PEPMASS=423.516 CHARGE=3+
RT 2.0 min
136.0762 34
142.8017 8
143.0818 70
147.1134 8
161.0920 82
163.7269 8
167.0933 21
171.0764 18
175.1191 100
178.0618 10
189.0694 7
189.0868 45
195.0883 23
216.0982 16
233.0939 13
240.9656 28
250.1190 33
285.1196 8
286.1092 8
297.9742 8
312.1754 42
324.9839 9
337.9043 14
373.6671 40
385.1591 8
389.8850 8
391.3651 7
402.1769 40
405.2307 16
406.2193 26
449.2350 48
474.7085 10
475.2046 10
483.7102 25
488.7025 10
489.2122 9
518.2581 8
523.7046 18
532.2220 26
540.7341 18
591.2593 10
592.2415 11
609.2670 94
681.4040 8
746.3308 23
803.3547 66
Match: STNYGHC(+57.02)HHR - 99%
Elemental formula: C51H73N21O16S; Monoisotopic mass: 1267.5265 Da; Intensity explained: 69%; Bonds covered: 9 of 9
Peak identities:
175.12 → y1
312.18 → y2
449.24 → y3
609.27 → y4
746.33 → y5
373.67 → y5(2+)
803.35 → y6
402.18 → y6(2+)
483.71 → y7(2+)
540.73 → y8(2+)
591.26 → y9(2+)
189.09 → b2
592.24 → y4-NH3
475.20 → y7-NH3(2+)
532.22 → y8-NH3(2+)
171.08 → b2-H2O
285.12 → b3-H2O
161.09 → a2
167.09 → internal-GH-CO
195.09 → internal-GH
216.10 → internal-TN
136.08 → immonium Y

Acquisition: The biological source of the sample is Bombyx mori. Sample details: material: whole animal; time: egg, freshly laid (white); stage: egg. The protein sample was treated with trypsin for digestion. Acquisition details: instrument Orbitrap Exploris 480, fragmentation HCD.